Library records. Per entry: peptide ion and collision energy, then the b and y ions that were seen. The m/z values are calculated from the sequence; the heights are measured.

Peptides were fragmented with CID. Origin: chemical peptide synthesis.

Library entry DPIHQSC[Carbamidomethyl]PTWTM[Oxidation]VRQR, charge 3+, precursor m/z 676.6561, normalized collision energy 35
213.0870	1	b2
230.1430	1	y3^2
279.6772	1	y4^2
296.1479	1	b5^2
303.1775	1	y2
326.1711	3	b3
339.6639	1	b6^2
353.1949	1	y5^2
403.7187	1	y6^2
459.2786	1	y3
463.2299	12	b4
468.2056	1	b8^2
496.7584	1	y7^2
547.2822	25	y8^2
591.2885	10	b5
595.8086	4	y9^2
662.2930	2	b11^2
705.3824	1	y5
719.3399	51	y11^2
735.8107	1	b12^2
783.3692	81	y12^2
806.4301	1	y6
838.3512	2	b7
851.8987	100	y13^2
863.3954	1	b14^2
908.4407	9	y14^2
927.4247	2	b15^2
956.9671	1	y15^2
992.5095	1	y7
1036.4517	1	b9
1093.5571	1	y8
1222.5310	1	b10
1569.6825	1	b13

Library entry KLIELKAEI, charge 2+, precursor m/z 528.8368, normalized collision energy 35
242.1863	17	b2
261.1445	2	y2
287.1840	1	y5^2
299.2021	2	b5^2
332.1816	4	y3
355.2704	16	b3
363.2496	1	b6^2
408.2473	2	y7^2
460.2766	23	y4
463.2895	44	b8^2
484.3130	18	b4
573.3607	34	y5
597.3970	39	b5
702.4033	42	y6
725.4920	28	b6
796.5291	19	b7
815.4873	100	y7
925.5717	10	b8
928.5714	67	y8

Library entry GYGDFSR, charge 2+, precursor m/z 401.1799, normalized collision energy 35
175.1190	1	y1
221.0921	28	b2
262.1510	3	y2
278.1135	4	b3
291.1375	1	y5^2
372.6692	4	y6^2
393.1405	10	b4
409.2194	10	y3
524.2463	7	y4
540.2089	2	b5
581.2678	100	y5
627.2409	1	b6

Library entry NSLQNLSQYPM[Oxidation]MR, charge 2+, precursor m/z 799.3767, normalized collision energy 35
306.1594	4	y2
315.1663	7	b3
443.2249	4	b4
453.1948	3	y3
464.7044	2	y7^2
521.2465	3	y8^2
550.2476	100	y4
557.2678	7	b5
642.2972	12	y10^2
670.3519	34	b6
698.8392	25	y11^2
713.3109	83	y5
742.3552	12	y12^2
757.3839	22	b7
841.3695	24	y6
885.4424	18	b8
928.4016	71	y7
1041.4856	17	y8
1048.5059	42	b9
1145.5586	3	b10
1155.5286	26	y9
1283.5872	11	y10
1292.5940	5	b11
1396.6711	1	y11
1423.6344	6	b12

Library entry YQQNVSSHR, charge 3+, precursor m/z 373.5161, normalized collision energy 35
175.1190	100	y1
200.1086	8	y3^2
243.6246	27	y4^2
292.1292	61	b2
293.1588	17	y5^2
312.1779	13	y2
350.1803	34	y6^2
399.2099	53	y3
414.2096	67	y7^2
420.1878	14	b3
472.7147	70	b8^2
478.2389	44	y8^2
486.2419	68	y4
534.2307	44	b4
585.3104	3	y5
633.2991	16	b5
720.3311	1	b6

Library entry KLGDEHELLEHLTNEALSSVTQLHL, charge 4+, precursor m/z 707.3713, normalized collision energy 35
207.6210	1	b4^2
227.4503	1	b6^3
242.1863	1	b2
269.1608	3	y2
270.4644	1	b7^3
272.1423	1	b5^2
299.2078	1	b3
308.1591	1	b8^3
340.6718	1	b6^2
382.2449	5	y3
388.8680	1	b10^3
399.2294	1	y7^2
405.1931	1	b7^2
414.2347	1	b4
434.5543	1	b11^3
461.7351	1	b8^2
472.2490	1	b12^3
499.2875	1	y9^2
505.9316	1	b13^3
510.3035	7	y4
543.2773	1	b5
599.3273	1	y11^2
611.3511	100	y5
635.6741	1	y17^3
651.3279	1	b11^2
680.3362	1	b6
706.8726	1	y13^2
707.8699	1	b12^2
710.4196	5	y6
716.3829	1	y19^3
758.3937	2	b13^2
762.0693	1	y20^3
763.4147	1	y14^2
797.4516	10	y7
843.4258	1	y22^3
862.4329	1	y23^3
879.9365	12	b15^2
884.4836	15	y8
899.1277	9	b24^3
900.1276	9	y24^3
915.4550	32	b16^2
922.4629	1	b8
953.0074	1	y17^2
971.9971	29	b17^2
997.5677	3	y9
1009.5495	1	y18^2
1015.5131	5	b18^2
1035.5470	1	b9
1059.0291	6	b19^2
1068.6047	1	y10
1074.0708	1	y19^2
1108.5634	2	b20^2
1142.6002	1	y20^2
1159.0872	1	b21^2
1164.5895	1	b10
1197.6473	1	y11
1223.1165	1	b22^2
1264.6350	1	y22^2
1279.6584	1	b23^2
1301.6484	1	b11
1311.6903	1	y12
1412.7380	1	y13
1414.7325	1	b12
1525.8220	1	y14
1629.8231	1	b14

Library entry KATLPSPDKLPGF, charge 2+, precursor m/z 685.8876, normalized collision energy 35
200.1394	1	b2
223.1077	2	y2
301.1870	1	b3
320.1605	68	y3
348.2080	1	b7^2
387.2133	1	y7^2
414.2711	16	b4
430.7292	1	y8^2
433.2445	9	y4
479.2556	2	y9^2
511.3239	1	b5
526.3110	5	b10^2
535.7977	1	y10^2
561.3395	10	y5
574.8373	9	b11^2
586.3215	1	y11^2
598.3559	4	b6
603.3481	10	b12^2
621.8401	3	y12^2
695.4086	1	b7
773.4192	8	y7
810.4356	14	b8
860.4512	3	y8
938.5306	14	b9
957.5040	56	y9
1051.6146	100	b10
1070.5880	3	y10
1148.6674	1	b11
1171.6357	5	y11
1205.6888	1	b12
1242.6729	4	y12

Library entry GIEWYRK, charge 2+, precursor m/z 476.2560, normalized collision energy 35
147.1128	3	y1
171.1128	23	b2
300.1554	8	b3
303.2139	7	y2
326.6819	9	y4^2
391.2032	72	y5^2
403.2032	3	b6^2
447.7452	62	y6^2
466.2773	48	y3
486.2347	3	b4
649.2980	1	b5
652.3566	100	y4
781.3992	90	y5
805.3992	17	b6
894.4832	1	y6

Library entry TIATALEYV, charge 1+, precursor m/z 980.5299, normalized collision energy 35
281.1496	1	y2
286.1761	1	b3
387.2238	1	b4
410.1922	1	y3
458.2609	6	b5
523.2762	4	y4
571.3450	17	b6
594.3134	3	y5
695.3610	15	y6
700.3876	51	b7
766.3981	14	y7
863.4509	100	b8

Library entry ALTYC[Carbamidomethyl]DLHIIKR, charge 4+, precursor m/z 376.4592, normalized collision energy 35
139.4375	1	y3^3
152.1106	1	y2^2
175.1190	1	y1
177.1322	1	y4^3
185.1284	7	b2
208.6526	1	y3^2
222.8185	1	y5^3
260.5132	10	y6^3
265.1947	2	y4^2
286.1761	1	b3
298.8555	1	y7^3
303.2139	1	y2
333.7241	4	y5^2
352.1991	2	y8^3
390.2661	5	y6^2
406.5535	4	y9^3
416.2980	1	y3
440.2361	100	y10^3
443.5726	2	b11^3
447.7796	7	y7^2
449.2395	2	b4
477.9308	5	y11^3
487.7237	1	b8^2
527.7949	11	y8^2
529.3820	2	y4
544.2657	1	b9^2
600.8077	1	b10^2
609.2701	1	b5
609.3266	1	y9^2
664.8552	3	b11^2
716.3925	1	y11^2
724.2971	1	b6
779.5250	1	y6

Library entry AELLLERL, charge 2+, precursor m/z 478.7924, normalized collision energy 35
201.0870	43	b2
288.2030	11	y2
314.1711	48	b3
322.2105	1	y5^2
378.7525	28	y6^2
413.2451	60	b7^2
417.2456	57	y3
427.2551	56	b4
443.2738	5	y7^2
530.3297	100	y4
540.3392	32	b5
643.4138	60	y5
669.3818	7	b6
756.4978	73	y6
825.4828	21	b7
885.5404	1	y7

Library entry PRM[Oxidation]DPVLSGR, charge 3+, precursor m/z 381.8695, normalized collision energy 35
127.5842	1	b2^2
160.0899	1	y3^2
175.1190	1	y1
201.1019	1	b3^2
216.6319	5	y4^2
232.1404	4	y2
254.1611	2	b2
258.6154	100	b4^2
266.1661	1	y5^2
307.1418	13	b5^2
314.6925	34	y6^2
319.1725	29	y3
356.6760	66	b6^2
401.1966	1	b3
413.2180	20	b7^2
432.2565	73	y4
445.7237	1	y8^2
456.7340	3	b8^2
485.2448	1	b9^2
516.2235	24	b4
523.7742	1	y9^2
531.3250	2	y5
613.2762	8	b5
628.3777	38	y6
712.3447	6	b6
743.4046	1	y7
825.4287	1	b7
890.4400	1	y8

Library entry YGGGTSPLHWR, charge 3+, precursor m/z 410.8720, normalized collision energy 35
175.1190	1	y1
221.0921	17	b2
249.6322	2	y3^2
278.1135	2	b3
306.1743	1	y4^2
335.1350	1	b4
354.7007	3	y5^2
361.1983	3	y2
398.2166	13	y6^2
435.7089	1	b9^2
436.1827	1	b5
448.7405	4	y7^2
477.2512	8	y8^2
498.2572	4	y3
505.7620	65	y9^2
523.2147	1	b6
534.2727	100	y10^2
611.3412	1	y4
620.2675	1	b7
708.3940	2	y5
733.3515	1	b8
795.4260	1	y6
870.4105	1	b9
896.4737	1	y7